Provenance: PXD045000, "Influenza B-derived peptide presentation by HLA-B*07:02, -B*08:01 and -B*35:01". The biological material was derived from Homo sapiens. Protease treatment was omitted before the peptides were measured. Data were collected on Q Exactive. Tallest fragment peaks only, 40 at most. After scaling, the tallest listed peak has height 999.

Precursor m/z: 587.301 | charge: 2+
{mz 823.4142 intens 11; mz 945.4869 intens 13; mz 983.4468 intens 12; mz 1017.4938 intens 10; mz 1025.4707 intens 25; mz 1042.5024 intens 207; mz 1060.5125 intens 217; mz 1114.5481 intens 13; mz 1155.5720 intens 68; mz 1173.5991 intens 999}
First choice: RPRGGTSQSDI
Reliability: possible, 60%
Peak assignments:
mz,ion
823.4142,b8-NH3+
1017.4938,y10+
1025.4707,b10-NH3+
1042.5024,b10+
1173.5991,parent+